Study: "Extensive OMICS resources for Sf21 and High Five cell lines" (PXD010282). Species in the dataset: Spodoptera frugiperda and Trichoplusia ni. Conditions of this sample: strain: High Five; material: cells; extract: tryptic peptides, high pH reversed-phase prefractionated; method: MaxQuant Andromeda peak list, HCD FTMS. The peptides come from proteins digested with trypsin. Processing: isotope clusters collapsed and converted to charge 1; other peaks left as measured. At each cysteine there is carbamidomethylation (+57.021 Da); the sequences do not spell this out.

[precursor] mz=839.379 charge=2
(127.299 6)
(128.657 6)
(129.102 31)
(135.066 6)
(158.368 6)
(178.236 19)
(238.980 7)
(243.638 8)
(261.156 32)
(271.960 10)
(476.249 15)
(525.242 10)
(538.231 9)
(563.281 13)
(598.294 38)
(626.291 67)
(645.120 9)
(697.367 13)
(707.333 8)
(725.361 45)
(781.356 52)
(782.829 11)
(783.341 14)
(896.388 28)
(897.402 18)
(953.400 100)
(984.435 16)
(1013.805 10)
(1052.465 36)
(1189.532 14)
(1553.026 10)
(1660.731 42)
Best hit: ISSSNHVGN(deam)SMSSQNK, probability 0.99
Chemical formula: C65H108N22O28S; Matched intensity: 76%; From protein: RNA helicase (LOC113497171, A0A7E5VVL7); Protein's organism: Trichoplusia ni; Neutral mass: 1676.743 Da; Residues the ladder does not order: S2-N5, S13-Q14, N15-K16
Interpreted peaks: y2 = 261.156, y4 = 476.249, y5 = 563.281, y7 = 781.356, y8 = 896.388, y9 = 953.400, y10 = 1052.465, y11 = 1189.532, y15++ = 782.829, b6 = 626.291, b7 = 725.361, b9 = 897.402, b10 = 984.435, y1-H2O = 129.102, b7-H2O = 707.333, a6 = 598.294, a7 = 697.367